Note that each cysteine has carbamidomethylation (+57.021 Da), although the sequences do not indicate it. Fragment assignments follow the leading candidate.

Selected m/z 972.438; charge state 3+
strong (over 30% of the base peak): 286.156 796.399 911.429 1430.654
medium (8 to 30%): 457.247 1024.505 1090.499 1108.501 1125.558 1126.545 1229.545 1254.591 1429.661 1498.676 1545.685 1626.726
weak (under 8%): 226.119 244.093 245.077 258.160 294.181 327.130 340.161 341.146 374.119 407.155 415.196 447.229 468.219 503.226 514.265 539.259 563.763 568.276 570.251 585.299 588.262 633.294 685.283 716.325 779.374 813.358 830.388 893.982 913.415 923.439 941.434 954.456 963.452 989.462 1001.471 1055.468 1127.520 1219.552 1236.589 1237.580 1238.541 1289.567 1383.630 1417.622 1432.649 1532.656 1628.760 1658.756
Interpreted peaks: 294.18 -> y2 +FK; 457.25 -> y3 +Y; 585.30 -> y4 +Q; 796.40 -> y6 +PN; 911.43 -> y7 +D; 1024.51 -> y8 +L; 1125.56 -> y9 +T; 1254.59 -> y10 +E; 1383.63 -> y11 +E; 1498.68 -> y12 +D; 1626.73 -> y14 +GA; 588.26 -> b5; 813.36 -> b7 +PQ; 941.43 -> b8 +Q; 1055.47 -> b9 +N; 563.76 -> b10++ +A; 1289.57 -> b11 +Y; 1417.62 -> b13 +GA; 1532.66 -> b14 +D; 568.28 -> y4-NH3; 779.37 -> y6-NH3; 1236.59 -> y10-H2O; 1237.58 -> y10-NH3; 1219.55 -> y21-H2O++; 327.13 -> b3-H2O; 570.25 -> b5-H2O; 923.44 -> b8-H2O; 1108.50 -> b10-H2O; 226.12 -> PQ internal; 244.09 -> GAD internal; 245.08 -> DE internal; 340.16 -> PNQ internal; 374.12 -> DEE internal; 407.16 -> YGAD internal; 468.22 -> PQQN internal; 503.23 -> PNQY internal; 539.26 -> PQQNA internal
Top hit: ETNDKPQQNAYGADEETLDPNQYFK [99%]
Chemical formula: C125H183N33O48 | Monoisotopic mass: 2914.2893 Da | Backbone bonds with an ion: 16 of 24 | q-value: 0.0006 | Protein match: Lysine--tRNA ligase isoform X1 (kars1, A0AC58FXH6) | Taxon: Danio rerio | Precursor neutral mass: 2914.292 Da | Residues whose order the peaks leave open: E1-K5, P6-Q7, G12-A13, P20-N21, F24-K25

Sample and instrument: Sample origin: Danio rerio. Cleaved with trypsin. Note that the instrument was Q Exactive HF. Fragments with a clear isotope pattern were recalculated as singly charged ions.